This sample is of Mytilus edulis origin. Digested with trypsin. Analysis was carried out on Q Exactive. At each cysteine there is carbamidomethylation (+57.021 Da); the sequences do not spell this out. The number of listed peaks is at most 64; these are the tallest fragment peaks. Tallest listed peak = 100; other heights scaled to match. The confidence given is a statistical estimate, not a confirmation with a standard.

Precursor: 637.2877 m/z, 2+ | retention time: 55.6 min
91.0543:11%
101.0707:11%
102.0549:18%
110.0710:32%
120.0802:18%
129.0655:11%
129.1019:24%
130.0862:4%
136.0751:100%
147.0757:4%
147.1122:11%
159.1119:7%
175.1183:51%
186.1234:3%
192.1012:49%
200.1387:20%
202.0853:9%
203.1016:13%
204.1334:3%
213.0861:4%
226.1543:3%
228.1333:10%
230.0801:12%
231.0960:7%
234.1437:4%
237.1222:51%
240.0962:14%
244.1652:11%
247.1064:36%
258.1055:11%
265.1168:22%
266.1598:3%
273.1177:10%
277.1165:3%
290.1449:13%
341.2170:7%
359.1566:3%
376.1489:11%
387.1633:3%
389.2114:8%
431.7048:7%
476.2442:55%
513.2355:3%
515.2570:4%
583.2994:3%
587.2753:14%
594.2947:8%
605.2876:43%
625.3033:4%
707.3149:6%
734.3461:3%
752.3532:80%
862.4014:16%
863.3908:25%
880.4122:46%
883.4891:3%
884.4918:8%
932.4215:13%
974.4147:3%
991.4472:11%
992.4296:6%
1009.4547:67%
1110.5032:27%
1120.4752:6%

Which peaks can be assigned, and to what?
175.1183 -> y_1 +R; 290.1449 -> y_2 +D; 389.2114 -> y_3 +V; 476.2442 -> y_4 +S; 605.2876 -> y_5 +E; 752.3532 -> y_6 +F; 880.4122 -> y_7 +Q; 1009.4547 -> y_8 +E; 1110.5032 -> y_9 +T; 265.1168 -> b_2 +YT; 273.1177 -> y_2-NH3; 587.2753 -> y_5-H2O; 734.3461 -> y_6-H2O; 862.4014 -> y_7-H2O; 863.3908 -> y_7-NH3; 431.7048 -> y_7-H2O^2; 991.4472 -> y_8-H2O; 992.4296 -> y_8-NH3; 247.1064 -> b_2-H2O; 376.1489 -> b_3-H2O; 237.1222 -> a_2; 203.1016 -> int. TE-CO; 213.0861 -> int. TE-H2O; 231.0960 -> int. TE; 240.0962 -> int. EQ-H2O; 258.1055 -> int. EQ; 277.1165 -> int. FE; 359.1566 -> int. TEQ; 101.0707 -> Imm-Q; 102.0549 -> Imm-E; 120.0802 -> Imm-F; 136.0751 -> Imm-Y

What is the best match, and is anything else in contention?
YTEQFESVDR
Certainty: 99%
Lower-ranked matches: none found

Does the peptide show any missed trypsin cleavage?
Missed sites: 0.